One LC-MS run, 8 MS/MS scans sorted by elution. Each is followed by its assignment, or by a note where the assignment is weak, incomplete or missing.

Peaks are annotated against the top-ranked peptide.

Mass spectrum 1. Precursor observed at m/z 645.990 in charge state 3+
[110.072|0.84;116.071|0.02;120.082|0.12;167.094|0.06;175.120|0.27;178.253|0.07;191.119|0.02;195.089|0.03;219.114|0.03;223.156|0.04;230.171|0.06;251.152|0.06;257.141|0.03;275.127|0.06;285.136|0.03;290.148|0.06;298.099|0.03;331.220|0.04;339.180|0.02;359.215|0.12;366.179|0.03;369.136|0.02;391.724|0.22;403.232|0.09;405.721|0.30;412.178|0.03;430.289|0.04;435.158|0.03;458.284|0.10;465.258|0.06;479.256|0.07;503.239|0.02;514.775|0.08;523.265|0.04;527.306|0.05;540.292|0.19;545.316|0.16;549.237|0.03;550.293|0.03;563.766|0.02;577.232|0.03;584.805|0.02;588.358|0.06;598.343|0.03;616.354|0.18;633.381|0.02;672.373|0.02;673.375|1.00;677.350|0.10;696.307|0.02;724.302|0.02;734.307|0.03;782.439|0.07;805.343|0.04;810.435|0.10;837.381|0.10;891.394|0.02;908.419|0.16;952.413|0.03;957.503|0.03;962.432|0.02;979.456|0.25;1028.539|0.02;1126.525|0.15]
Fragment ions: 175.120 -> y1 | 290.148 -> y2 | 403.232 -> y3 | 540.292 -> y4 | 677.350 -> y5 | 339.180 -> y5^2+ | 837.381 -> y6 | 908.419 -> y7 | 979.456 -> y8 | 1126.525 -> y9 | 563.766 -> y9^2+ | 359.215 -> b1 | 458.284 -> b2 | 545.316 -> b3 | 616.354 -> b4 | 673.375 -> b5 | 810.435 -> b6 | 405.721 -> b6^2+ | 957.503 -> b7 | 479.256 -> b7^2+ | 1028.539 -> b8 | 514.775 -> b8^2+ | 550.293 -> b9^2+ | 523.265 -> y4-NH3 | 891.394 -> y7-NH3 | 962.432 -> y8-NH3 | 527.306 -> b3-H2O | 598.343 -> b4-H2O | 331.220 -> a1 | 430.289 -> a2 | 588.358 -> a4 | 782.439 -> a6 | 167.094 -> GH-CO internal | 191.119 -> FA-CO internal | 195.089 -> GH internal | 219.114 -> FA internal | 223.156 -> HL-CO internal | 251.152 -> HL internal | 257.141 -> HF-CO internal | 275.127 -> HH internal | 285.136 -> HF internal | 298.099 -> C[Carbamidomethyl]H internal | 366.179 -> HLD internal | 369.136 -> AC[Carbamidomethyl]H internal | 435.158 -> C[Carbamidomethyl]HH internal | 503.239 -> HHLD internal | 110.072 -> immonium H | 120.082 -> immonium F | 230.171 -> whole tag
First choice: [TMT6plex]-EVSAGHFAAC[Carbamidomethyl]HHLDR
Assignment confidence: 99%
Other contenders: none
Chemical formula: C80[13C]4H127N26[15N]O24S
Matched intensity: 89%
Residues the ladder does not order: none

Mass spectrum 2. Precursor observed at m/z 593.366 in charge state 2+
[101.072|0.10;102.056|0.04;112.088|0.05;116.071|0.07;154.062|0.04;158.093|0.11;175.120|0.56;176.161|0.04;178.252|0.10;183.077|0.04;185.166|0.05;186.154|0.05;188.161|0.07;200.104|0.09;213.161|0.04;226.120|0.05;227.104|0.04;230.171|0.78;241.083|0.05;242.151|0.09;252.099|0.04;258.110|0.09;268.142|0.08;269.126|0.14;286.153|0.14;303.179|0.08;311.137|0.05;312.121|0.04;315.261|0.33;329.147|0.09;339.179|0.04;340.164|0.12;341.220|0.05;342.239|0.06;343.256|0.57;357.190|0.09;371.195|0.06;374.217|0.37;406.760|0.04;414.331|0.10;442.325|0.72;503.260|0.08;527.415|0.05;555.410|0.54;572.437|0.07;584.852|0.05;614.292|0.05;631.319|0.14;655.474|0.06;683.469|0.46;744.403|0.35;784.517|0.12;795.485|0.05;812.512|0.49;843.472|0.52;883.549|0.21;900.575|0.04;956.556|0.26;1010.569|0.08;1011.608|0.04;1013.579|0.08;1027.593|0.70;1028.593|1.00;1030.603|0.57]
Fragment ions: 175.120 -> y1 | 303.179 -> y2 | 374.217 -> y3 | 503.260 -> y4 | 631.319 -> y5 | 744.403 -> y6 | 843.472 -> y7 | 343.256 -> b1 | 442.325 -> b2 | 555.410 -> b3 | 683.469 -> b4 | 812.512 -> b5 | 883.549 -> b6 | 1011.608 -> b7 | 158.093 -> y1-NH3 | 286.153 -> y2-NH3 | 357.190 -> y3-NH3 | 614.292 -> y5-NH3 | 795.485 -> b5-NH3 | 315.261 -> a1 | 414.331 -> a2 | 527.415 -> a3 | 655.474 -> a4 | 784.517 -> a5 | 584.852 -> p-NH3^2+ | 185.166 -> VI-CO internal | 200.104 -> AQ internal | 213.161 -> VI internal | 242.151 -> IQ internal | 258.110 -> QE internal | 311.137 -> QEA-H2O internal | 329.147 -> QEA internal | 341.220 -> VIQ internal | 371.195 -> IQE internal | 101.072 -> immonium Q | 102.056 -> immonium E | 112.088 -> immonium R-NH3 | 230.171 -> whole tag
First choice: [TMT6plex]-LVIQEAQR
Assignment confidence: 99%
Other contenders: none
Chemical formula: C49[13C]4H93N14[15N]O15
Matched intensity: 67%
Residues the ladder does not order: none

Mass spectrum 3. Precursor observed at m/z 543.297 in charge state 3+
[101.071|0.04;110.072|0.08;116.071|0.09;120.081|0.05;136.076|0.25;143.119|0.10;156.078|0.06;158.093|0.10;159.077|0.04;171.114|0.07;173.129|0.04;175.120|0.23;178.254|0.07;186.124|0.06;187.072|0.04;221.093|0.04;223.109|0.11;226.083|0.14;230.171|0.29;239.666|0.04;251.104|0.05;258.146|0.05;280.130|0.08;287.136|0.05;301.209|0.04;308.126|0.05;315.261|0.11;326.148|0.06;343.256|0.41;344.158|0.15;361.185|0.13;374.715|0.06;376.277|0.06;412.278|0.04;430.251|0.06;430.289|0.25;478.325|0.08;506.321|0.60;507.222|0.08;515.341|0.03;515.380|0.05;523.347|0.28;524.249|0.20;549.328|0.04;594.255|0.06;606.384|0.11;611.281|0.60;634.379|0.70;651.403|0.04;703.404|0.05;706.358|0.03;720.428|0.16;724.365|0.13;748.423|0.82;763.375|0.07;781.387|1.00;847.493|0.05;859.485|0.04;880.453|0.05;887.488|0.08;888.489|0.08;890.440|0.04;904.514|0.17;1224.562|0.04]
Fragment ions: 175.120 -> y1 | 361.185 -> y3 | 524.249 -> y4 | 611.281 -> y5 | 724.365 -> y6 | 781.387 -> y7 | 880.453 -> y8 | 343.256 -> b1 | 506.321 -> b2 | 634.379 -> b3 | 748.423 -> b4 | 847.493 -> b5 | 904.514 -> b6 | 158.093 -> y1-NH3 | 287.136 -> y2-NH3 | 344.158 -> y3-NH3 | 507.222 -> y4-NH3 | 594.255 -> y5-NH3 | 706.358 -> y6-H2O | 763.375 -> y7-H2O | 887.488 -> b6-NH3 | 315.261 -> a1 | 478.325 -> a2 | 606.384 -> a3 | 720.428 -> a4 | 143.119 -> GL-CO internal | 159.077 -> GE-CO internal | 171.114 -> GL internal | 187.072 -> GE internal | 221.093 -> YG internal | 223.109 -> SY-CO internal | 251.104 -> SY internal | 258.146 -> GLS internal | 308.126 -> SYG internal | 101.071 -> immonium Q | 136.076 -> immonium Y | 230.171 -> whole tag | 888.489 -> b6-NH3 isotope
First choice: [TMT6plex]-LYQNVGLSYGER
Assignment confidence: 99%
Other contenders: none
Chemical formula: C70[13C]4H115N18[15N]O22
Matched intensity: 80%
Residues the ladder does not order: G10-E11

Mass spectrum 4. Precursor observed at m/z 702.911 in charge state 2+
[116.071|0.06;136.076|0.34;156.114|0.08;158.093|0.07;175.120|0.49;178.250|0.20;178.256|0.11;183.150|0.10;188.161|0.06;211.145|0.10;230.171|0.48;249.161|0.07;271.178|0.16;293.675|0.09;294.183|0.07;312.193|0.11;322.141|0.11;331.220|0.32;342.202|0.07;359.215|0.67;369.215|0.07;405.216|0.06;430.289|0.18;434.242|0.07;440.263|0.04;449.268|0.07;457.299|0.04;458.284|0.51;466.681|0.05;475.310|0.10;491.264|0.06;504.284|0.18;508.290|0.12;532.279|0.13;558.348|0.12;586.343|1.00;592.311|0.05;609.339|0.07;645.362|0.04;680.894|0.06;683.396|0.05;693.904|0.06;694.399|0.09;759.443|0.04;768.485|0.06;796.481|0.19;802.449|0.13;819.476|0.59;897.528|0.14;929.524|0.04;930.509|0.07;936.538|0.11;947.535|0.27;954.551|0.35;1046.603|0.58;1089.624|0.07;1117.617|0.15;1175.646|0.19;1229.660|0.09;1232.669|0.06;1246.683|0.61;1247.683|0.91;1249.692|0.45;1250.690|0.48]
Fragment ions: 175.120 -> y1 | 508.290 -> y4 | 609.339 -> y5 | 819.476 -> y7 | 947.535 -> y8 | 1046.603 -> y9 | 359.215 -> b1 | 458.284 -> b2 | 586.343 -> b3 | 683.396 -> b4 | 796.481 -> b5 | 897.528 -> b6 | 954.551 -> b7 | 1117.617 -> b8 | 158.093 -> y1-NH3 | 271.178 -> y2-NH3 | 434.242 -> y3-NH3 | 491.264 -> y4-NH3 | 592.311 -> y5-NH3 | 802.449 -> y7-NH3 | 929.524 -> y8-H2O | 930.509 -> y8-NH3 | 936.538 -> b7-H2O | 331.220 -> a1 | 430.289 -> a2 | 558.348 -> a3 | 768.485 -> a5 | 1089.624 -> a8 | 693.904 -> p-H2O^2+ | 694.399 -> p-NH3^2+ | 183.150 -> PL-CO internal | 211.145 -> PL internal | 294.183 -> PLT-H2O internal | 312.193 -> PLT internal | 322.141 -> TGY internal | 369.215 -> PLTG internal | 532.279 -> PLTGY internal | 645.362 -> PLTGYI internal | 136.076 -> immonium Y | 230.171 -> whole tag
First choice: [TMT6plex]-EVQPLTGYIR
Assignment confidence: 99%
Other contenders: none
Chemical formula: C61[13C]4H106N15[15N]O18
Matched intensity: 67%
Residues the ladder does not order: none

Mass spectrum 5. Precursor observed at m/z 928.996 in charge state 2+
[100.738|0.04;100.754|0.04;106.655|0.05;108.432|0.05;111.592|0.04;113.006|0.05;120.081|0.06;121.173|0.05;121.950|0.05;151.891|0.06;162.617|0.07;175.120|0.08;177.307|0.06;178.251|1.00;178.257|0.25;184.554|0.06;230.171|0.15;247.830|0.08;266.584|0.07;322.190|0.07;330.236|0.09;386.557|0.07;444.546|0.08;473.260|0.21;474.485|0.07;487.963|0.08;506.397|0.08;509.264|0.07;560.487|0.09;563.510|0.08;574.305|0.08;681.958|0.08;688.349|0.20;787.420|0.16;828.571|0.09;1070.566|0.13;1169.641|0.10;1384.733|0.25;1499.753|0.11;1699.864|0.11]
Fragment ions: 175.120 -> y1 | 322.190 -> y2 | 1070.566 -> y10 | 1169.641 -> y11 | 1384.733 -> y13 | 1499.753 -> y14 | 473.260 -> b2 | 574.305 -> b3 | 688.349 -> b4 | 787.420 -> b5 | 330.236 -> a1 | 120.081 -> immonium F | 230.171 -> whole tag
First choice: [TMT6plex]-QDTNVTATAFVGTFR
Assignment confidence: 99%
Other contenders: none
Chemical formula: C79[13C]4H130N21[15N]O26
Matched intensity: 37%
Residues the ladder does not order: T6-T13

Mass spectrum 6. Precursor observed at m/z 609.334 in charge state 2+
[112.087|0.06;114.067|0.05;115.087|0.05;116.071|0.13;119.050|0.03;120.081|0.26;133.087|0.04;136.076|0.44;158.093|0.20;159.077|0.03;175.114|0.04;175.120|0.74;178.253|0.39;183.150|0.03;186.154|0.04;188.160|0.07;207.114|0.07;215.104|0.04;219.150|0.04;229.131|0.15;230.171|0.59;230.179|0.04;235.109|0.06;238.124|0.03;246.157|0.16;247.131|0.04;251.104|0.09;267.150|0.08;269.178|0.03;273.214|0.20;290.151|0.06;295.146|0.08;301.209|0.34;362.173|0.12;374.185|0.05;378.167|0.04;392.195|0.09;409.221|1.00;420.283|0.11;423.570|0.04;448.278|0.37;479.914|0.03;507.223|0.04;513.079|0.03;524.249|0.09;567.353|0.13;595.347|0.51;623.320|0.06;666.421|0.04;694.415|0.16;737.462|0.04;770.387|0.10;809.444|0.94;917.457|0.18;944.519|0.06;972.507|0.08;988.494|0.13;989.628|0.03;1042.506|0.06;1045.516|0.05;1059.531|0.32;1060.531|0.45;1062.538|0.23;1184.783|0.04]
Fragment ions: 175.120 -> y1 | 246.157 -> y2 | 409.221 -> y3 | 524.249 -> y4 | 623.320 -> y5 | 770.387 -> y6 | 917.457 -> y7 | 301.209 -> b1 | 448.278 -> b2 | 595.347 -> b3 | 694.415 -> b4 | 809.444 -> b5 | 972.507 -> b6 | 158.093 -> y1-NH3 | 229.131 -> y2-NH3 | 392.195 -> y3-NH3 | 507.223 -> y4-NH3 | 273.214 -> a1 | 420.283 -> a2 | 567.353 -> a3 | 666.421 -> a4 | 944.519 -> a6 | 207.114 -> YA-CO internal | 215.104 -> VD internal | 235.109 -> YA internal | 267.150 -> FF-CO internal | 295.146 -> FF internal | 362.173 -> FVD internal | 378.167 -> VDY internal | 112.087 -> immonium R-NH3 | 120.081 -> immonium F | 136.076 -> immonium Y | 230.171 -> whole tag
First choice: [TMT6plex]-AFFVDYAR
Assignment confidence: 99%
Other contenders: none
Chemical formula: C56[13C]4H85N12[15N]O14
Matched intensity: 73%
Residues the ladder does not order: none

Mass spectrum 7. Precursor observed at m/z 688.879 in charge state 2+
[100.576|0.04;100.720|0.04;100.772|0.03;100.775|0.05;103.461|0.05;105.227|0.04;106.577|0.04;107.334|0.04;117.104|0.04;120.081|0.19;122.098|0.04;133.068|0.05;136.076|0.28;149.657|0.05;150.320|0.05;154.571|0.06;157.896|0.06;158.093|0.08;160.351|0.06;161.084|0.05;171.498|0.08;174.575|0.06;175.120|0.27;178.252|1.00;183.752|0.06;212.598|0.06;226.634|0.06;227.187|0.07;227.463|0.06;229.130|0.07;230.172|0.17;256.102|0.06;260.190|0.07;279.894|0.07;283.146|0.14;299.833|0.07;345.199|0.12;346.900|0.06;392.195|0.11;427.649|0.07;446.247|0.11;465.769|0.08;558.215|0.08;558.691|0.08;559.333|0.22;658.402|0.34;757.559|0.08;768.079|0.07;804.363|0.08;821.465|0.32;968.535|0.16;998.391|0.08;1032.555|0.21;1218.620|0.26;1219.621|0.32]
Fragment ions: 175.120 -> y1 | 1032.555 -> y8 | 345.199 -> b1 | 446.247 -> b2 | 559.333 -> b3 | 658.402 -> b4 | 821.465 -> b5 | 968.535 -> b6 | 158.093 -> y1-NH3 | 229.130 -> y2-NH3 | 392.195 -> y3-NH3 | 120.081 -> immonium F | 136.076 -> immonium Y | 230.172 -> whole tag
First choice: [TMT6plex]-DTLVYFYAR
Assignment confidence: 95%
Other contenders: none
Chemical formula: C63[13C]4H98N13[15N]O17
Matched intensity: 41%
Residues the ladder does not order: Y7-A8

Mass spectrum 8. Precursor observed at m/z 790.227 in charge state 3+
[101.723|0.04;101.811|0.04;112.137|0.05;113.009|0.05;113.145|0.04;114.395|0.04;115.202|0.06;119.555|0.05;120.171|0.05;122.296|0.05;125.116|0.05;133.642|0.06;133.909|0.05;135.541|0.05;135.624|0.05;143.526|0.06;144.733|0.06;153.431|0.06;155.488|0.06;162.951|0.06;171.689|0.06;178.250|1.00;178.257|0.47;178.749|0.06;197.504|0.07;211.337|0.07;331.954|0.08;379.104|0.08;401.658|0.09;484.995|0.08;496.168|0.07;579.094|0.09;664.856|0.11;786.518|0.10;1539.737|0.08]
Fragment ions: no ion series assigned
First choice: unknown

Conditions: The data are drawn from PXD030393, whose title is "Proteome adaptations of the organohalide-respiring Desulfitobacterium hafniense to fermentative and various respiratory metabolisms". The sample was taken from Desulfitobacterium hafniense DCB-2. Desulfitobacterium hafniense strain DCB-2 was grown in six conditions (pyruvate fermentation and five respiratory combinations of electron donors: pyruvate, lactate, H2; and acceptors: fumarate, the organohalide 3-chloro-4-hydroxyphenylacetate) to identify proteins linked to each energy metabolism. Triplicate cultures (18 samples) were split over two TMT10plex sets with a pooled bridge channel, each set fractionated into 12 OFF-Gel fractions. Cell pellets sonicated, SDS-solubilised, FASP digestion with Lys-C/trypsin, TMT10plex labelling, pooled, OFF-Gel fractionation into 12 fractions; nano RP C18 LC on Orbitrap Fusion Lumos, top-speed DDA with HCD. Recorded for this sample: strain: DCB-2; material: cells; extract: OFF-Gel peptide fraction; fraction: 08. Protein cleavage by trypsin. Recorded with HCD fragmentation (instrument: Orbitrap Fusion Lumos).